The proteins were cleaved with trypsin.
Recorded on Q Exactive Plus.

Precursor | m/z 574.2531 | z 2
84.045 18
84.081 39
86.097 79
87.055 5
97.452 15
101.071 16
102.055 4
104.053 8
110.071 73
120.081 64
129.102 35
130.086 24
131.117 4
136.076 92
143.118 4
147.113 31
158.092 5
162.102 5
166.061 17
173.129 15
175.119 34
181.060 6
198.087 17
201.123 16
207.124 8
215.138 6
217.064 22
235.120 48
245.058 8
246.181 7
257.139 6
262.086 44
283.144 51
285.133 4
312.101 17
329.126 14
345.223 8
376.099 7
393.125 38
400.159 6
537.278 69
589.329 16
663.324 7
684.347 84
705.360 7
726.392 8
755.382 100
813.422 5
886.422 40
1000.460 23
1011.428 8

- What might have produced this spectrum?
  {"M[+15.9949]NMAFGGTFR": "near certain"}

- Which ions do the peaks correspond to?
  175.119 y_1; 537.278 y_5; 684.347 y_6; 755.382 y_7; 886.422 y_8; 1000.460 y_9; 262.086 b_2; 393.125 b_3; 158.092 y_1-NH3; 198.087 b_2-CH4SO; 245.058 b_2-NH3; 329.126 b_3-CH4SO; 376.099 b_3-NH3; 87.055 immonium N; 104.053 immonium M; 120.081 immonium F

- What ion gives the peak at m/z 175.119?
  Assignment for m/z 175.119: y_1, i.e. the last residue (R), charge 1+.

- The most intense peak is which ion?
  m/z: 755.382 | Ion: y_7 | Description: the last 7 residues (AFGGTFR), charge 1+

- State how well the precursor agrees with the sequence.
  Calculation gives m/z 574.2548, hence an error of -3.0 ppm.

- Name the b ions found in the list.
  b2 and b3.